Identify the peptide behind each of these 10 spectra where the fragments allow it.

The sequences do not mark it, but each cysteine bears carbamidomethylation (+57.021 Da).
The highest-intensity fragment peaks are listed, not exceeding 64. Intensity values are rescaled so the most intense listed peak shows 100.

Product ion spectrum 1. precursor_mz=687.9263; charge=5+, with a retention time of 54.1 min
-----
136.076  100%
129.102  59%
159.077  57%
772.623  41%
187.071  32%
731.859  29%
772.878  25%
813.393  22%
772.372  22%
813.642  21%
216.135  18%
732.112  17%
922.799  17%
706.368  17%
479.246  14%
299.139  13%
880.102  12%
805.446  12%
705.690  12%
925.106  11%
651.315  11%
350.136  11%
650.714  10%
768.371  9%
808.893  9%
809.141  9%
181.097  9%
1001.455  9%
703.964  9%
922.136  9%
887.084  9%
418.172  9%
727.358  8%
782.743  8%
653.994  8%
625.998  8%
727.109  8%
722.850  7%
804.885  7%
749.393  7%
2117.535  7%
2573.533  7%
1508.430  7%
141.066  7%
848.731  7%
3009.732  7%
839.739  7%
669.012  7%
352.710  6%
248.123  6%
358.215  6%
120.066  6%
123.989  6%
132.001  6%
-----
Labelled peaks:
  136.076 Imm-Y
  159.077 a2
  187.071 b2
  706.368 y7
  479.246 y5
  805.446 y8
  350.136 b3
  650.714 y27^5
  782.743 y21+++
  120.066 y1
Peptide call: DAYYCKECTIQEKDRDGCPKIVNLGSSKT (0.90)
Cleavages seen: 7 of 28
Observed mass: 3434.595 Da
Residues the ladder does not order: D1-A2, Y4-C8, T9-I21, N23-L24, G25-K28

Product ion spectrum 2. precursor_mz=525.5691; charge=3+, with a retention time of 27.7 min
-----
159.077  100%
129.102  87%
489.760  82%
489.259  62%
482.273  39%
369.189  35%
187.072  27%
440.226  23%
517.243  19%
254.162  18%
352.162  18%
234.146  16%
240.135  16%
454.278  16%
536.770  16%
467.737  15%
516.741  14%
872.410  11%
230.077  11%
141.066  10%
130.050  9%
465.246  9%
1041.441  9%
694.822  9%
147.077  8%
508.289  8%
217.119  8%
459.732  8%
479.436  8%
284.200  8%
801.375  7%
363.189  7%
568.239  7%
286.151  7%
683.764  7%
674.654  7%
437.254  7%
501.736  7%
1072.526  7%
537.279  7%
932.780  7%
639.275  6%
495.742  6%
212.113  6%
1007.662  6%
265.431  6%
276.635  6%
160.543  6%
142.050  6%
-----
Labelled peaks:
  159.077 a2
  187.072 b2
  234.146 y2
  536.770 y10++
  872.410 y8
  694.822 y13++
  217.119 y2-NH3
  801.375 y7
  363.189 y3
  1072.526 y10
Peptide call: DANDSSLAHETAEKS (0.90)
Cleavages seen: 6 of 14
Observed mass: 1573.685 Da
Residues the ladder does not order: D1-A2, N3-S5, S6-L7, H9-A12, K14-S15

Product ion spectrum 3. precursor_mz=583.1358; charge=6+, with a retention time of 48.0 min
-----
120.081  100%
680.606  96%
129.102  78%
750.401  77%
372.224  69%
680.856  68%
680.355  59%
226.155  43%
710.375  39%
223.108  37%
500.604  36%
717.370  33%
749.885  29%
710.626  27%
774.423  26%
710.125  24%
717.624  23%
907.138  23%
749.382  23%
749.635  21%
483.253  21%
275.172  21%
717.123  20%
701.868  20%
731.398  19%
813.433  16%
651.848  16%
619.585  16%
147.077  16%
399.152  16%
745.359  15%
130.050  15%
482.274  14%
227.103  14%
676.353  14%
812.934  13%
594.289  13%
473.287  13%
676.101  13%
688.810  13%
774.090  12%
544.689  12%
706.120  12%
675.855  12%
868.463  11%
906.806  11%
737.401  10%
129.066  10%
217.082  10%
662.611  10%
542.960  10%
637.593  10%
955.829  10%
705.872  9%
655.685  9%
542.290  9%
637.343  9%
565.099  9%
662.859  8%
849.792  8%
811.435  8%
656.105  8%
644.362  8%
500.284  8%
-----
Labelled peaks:
  120.081 Imm-F
  372.224 y3
  774.423 b19+++ isotope
  907.138 b23+++ isotope
  483.253 y4-NH3
  275.172 y2
  731.398 b18+++
  813.433 b13++ isotope
  147.077 y1
  399.152 int. PEGD
  130.050 y1-NH3
  482.274 y4-H2O
  812.934 b13++
  774.090 b19+++
  868.463 b22+++
  906.806 b23+++
  129.066 y1-H2O
  217.082 a2
  955.829 b24+++
  655.685 b16+++
  542.290 b13+++
  500.284 y4
Peptide call: DEWRPAERVTQKKPKDNLKPEGDFEQPKQ (0.90)
Cleavages seen: 11 of 28
Observed mass: 3492.771 Da
Residues the ladder does not order: D1-K13, P14-D16, N17-L18, P20-G22

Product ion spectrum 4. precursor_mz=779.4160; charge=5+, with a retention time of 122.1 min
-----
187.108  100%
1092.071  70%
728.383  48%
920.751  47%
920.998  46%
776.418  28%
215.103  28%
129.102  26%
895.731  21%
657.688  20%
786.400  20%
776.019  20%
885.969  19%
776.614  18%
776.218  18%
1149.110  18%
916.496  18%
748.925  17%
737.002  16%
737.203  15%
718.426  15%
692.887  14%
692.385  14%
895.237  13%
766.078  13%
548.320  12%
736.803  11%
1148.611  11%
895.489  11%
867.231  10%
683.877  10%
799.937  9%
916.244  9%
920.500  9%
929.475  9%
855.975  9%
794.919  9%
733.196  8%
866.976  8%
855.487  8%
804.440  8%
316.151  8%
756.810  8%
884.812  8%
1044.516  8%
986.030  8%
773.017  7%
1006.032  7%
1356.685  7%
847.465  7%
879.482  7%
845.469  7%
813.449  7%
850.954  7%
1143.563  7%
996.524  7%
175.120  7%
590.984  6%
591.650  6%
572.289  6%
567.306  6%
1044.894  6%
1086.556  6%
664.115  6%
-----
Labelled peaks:
  187.108 a2
  1092.071 y19++
  728.383 y19+++
  776.418 precursor-NH3^5 2nd isotope
  215.103 b2
  657.688 y17+++
  786.400 y13++
  776.019 precursor-NH3^5
  885.969 y15++
  776.614 precursor-NH3^5 3rd isotope
  776.218 precursor-NH3^5 isotope
  1149.110 y20++ isotope
  718.426 y6
  766.078 y20+++
  548.320 y4
  1148.611 y20++
  895.489 b16-H2O++
  855.975 b15++
  855.487 y7
  316.151 b3
  986.030 y17++
  1356.685 b12
  847.465 b15-NH3++
  1143.563 b10
  996.524 b18-H2O++
  175.120 y1
  590.984 y15+++
  572.289 b10++
  567.306 y14+++
  1086.556 y9
Peptide call: DVTNSELREVVNKLIPDSIAKDIEKACHGIYPLR (0.90)
Cleavages seen: 15 of 33
Observed mass: 3892.044 Da
Residues the ladder does not order: D1-V2, N4-V10, V11-N12, K13-L14, P16-D17, S18-I19, D22-K25, A26-C27, G29-I30, Y31-L33

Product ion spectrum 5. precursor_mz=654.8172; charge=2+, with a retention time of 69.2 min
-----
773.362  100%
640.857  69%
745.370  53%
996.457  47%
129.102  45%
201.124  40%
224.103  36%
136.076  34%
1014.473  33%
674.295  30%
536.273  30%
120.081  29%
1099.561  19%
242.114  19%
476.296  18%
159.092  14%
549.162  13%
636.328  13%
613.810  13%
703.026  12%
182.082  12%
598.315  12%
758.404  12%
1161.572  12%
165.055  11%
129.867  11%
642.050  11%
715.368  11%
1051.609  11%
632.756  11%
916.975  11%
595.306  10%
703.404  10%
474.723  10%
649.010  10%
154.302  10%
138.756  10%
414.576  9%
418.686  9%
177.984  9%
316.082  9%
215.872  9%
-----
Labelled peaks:
  773.362 b7
  745.370 a7
  996.457 b10-H2O
  224.103 int. PGS-H2O
  136.076 Imm-Y
  1014.473 b10
  674.295 b6
  536.273 y5
  242.114 int. PGS
  182.082 y1
Peptide call: DAREAMVPGSIY (0.90)
Cleavages seen: 4 of 11
Observed mass: 1307.620 Da
Residues the ladder does not order: D1-M6, P8-S10

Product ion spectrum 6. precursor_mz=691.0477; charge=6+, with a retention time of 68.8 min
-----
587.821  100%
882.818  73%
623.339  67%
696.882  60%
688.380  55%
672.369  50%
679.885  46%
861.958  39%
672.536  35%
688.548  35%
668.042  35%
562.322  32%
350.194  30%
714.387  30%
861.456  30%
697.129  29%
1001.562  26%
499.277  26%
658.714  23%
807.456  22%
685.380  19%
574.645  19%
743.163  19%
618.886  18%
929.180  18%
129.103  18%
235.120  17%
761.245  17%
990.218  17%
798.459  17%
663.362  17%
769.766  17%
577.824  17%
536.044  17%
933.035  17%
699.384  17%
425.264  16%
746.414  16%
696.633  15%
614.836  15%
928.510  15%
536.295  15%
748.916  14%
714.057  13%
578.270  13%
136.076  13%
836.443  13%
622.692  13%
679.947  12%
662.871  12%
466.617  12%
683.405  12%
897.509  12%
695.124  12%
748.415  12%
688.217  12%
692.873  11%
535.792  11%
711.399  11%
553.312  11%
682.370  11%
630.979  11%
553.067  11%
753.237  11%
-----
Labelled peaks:
  587.821 y9++
  882.818 b23+++
  623.339 y10++
  688.380 precursor-NH3^6 isotope
  679.885 y11++
  861.958 y14++ isotope
  688.548 precursor-NH3^6 2nd isotope
  668.042 b17+++
  562.322 y4
  350.194 y5++
  714.387 y18+++ isotope
  861.456 y14++
  1001.562 b17++
  499.277 y12+++
  807.456 b21+++
  574.645 y14+++
  618.886 b10++
  235.120 int. PH
  769.766 b20+++
  933.035 b16++
  699.384 y5
  425.264 y3
  614.836 y10-NH3++
  928.510 b24+++
  748.916 y12++ isotope
  714.057 y18+++
  836.443 y6
  683.405 b11++
  897.509 b15++
  748.415 y12++
  688.217 precursor-NH3^6
Peptide call: DLLALLRERREPPPHAHPHALPEHLAPLQHHHHRL (0.90)
Cleavages seen: 15 of 34
Observed mass: 4140.243 Da
Residues the ladder does not order: D1-R10, P12-H15, P18-A20, P22-E23, P27-Q29, H33-L35

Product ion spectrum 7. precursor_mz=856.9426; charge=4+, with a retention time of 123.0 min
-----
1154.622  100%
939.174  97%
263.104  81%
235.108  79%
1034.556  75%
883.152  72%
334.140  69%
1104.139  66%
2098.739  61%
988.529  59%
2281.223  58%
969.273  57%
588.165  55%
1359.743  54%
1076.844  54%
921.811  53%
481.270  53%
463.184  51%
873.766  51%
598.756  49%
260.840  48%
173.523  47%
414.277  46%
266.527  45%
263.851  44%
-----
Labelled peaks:
  1154.622 y24++
  939.174 y29+++
  263.104 b2
  235.108 a2
  883.152 y27+++
  334.140 b3
  1359.743 y28++
  463.184 b4
Peptide call: DFAEFPAPELAAVLSSKAVDVGTIRYPAPAGGHA (0.60)
Observed mass: 3423.741 Da

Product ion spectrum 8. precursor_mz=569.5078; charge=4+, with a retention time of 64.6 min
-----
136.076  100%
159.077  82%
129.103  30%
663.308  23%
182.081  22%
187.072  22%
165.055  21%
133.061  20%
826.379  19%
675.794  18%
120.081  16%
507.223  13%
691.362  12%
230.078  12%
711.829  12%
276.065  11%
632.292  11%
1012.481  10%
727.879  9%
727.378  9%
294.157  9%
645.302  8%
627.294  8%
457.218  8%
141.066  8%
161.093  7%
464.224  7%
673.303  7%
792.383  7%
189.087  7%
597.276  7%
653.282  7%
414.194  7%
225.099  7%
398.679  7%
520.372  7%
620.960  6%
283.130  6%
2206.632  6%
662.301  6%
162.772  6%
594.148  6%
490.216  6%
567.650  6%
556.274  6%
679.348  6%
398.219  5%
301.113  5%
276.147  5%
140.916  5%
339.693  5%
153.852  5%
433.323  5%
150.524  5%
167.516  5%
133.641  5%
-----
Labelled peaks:
  136.076 Imm-Y
  159.077 a2
  663.308 y6
  182.081 y1
  187.072 b2
  826.379 y7
  675.794 b11++
  120.081 Imm-F
  507.223 y4
  230.078 int. ND
  294.157 int. GVH
  645.302 y6-H2O
  457.218 int. YGVH
  161.093 int. ST-CO
  189.087 int. ST
  225.099 int. HS
  283.130 y2
  301.113 b3
Peptide call: DANDMFRKNEEVYGVHSTY (0.90)
Cleavages seen: 8 of 18
Observed mass: 2274.002 Da
Residues the ladder does not order: D1-A2, D4-E11, G14-V15, H16-S17

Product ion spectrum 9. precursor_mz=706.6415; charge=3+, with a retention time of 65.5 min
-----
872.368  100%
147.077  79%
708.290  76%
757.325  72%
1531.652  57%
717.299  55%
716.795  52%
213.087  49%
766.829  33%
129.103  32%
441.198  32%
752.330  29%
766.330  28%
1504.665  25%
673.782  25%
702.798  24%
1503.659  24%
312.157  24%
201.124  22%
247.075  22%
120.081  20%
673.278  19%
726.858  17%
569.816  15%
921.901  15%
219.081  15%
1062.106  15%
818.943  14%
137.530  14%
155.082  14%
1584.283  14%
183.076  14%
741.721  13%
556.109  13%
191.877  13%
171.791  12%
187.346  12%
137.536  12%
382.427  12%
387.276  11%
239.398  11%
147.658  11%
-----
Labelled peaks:
  872.368 b15++
  147.077 y2
  757.325 b13-H2O++
  1531.652 b13
  717.299 b12++ isotope
  716.795 b12++
  213.087 int. PD
  766.829 b13++ isotope
  441.198 int. PDVE
  766.330 b13++
  1504.665 a13 isotope
  673.782 b11++ isotope
  1503.659 a13
  312.157 int. VPD
  247.075 b2
  120.081 Imm-F
  673.278 b11++
  921.901 b16++
  219.081 a2
Peptide call: DMFSPEREHSESVPDVEAG (0.90)
Cleavages seen: 7 of 18
Observed mass: 2116.903 Da
Residues the ladder does not order: D1-M2, F3-E11, P14-D15, A18-G19

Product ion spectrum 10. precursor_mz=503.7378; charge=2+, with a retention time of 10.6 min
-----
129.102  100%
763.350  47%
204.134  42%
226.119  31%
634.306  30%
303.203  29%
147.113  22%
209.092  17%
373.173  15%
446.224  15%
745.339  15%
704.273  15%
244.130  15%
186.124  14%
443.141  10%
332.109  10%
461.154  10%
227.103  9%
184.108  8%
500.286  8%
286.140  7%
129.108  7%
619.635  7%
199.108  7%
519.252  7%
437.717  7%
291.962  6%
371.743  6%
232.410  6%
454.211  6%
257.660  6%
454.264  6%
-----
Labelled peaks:
  129.102 y1-H2O
  763.350 y7
  204.134 y2
  226.119 b2-H2O
  634.306 y6
  303.203 y3
  147.113 y1
  373.173 b3
  446.224 y8++
  745.339 y7-H2O
  704.273 b6
  244.130 b2
  186.124 y2-H2O
  332.109 int. SED
  461.154 int. ESED
  227.103 b2-NH3
  437.717 y8-NH3++
Peptide call: DKESEDVGK (0.99)
Cleavages seen: 6 of 8
Observed mass: 1005.461 Da
Residues the ladder does not order: S4-D6

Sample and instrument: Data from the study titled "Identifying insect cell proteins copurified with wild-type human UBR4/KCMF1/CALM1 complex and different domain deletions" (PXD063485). The sample material stems from Trichoplusia ni. Sample conditions: strain: High Five cells; material: purified recombinant human UBR4/KCMF1/CALM1 complex with copurified insect proteins; extract: HisTrap affinity and size-exclusion purification. Enzyme used for proteolysis: Asp-N. Instrument and fragmentation method: Orbitrap Exploris 480, HCD.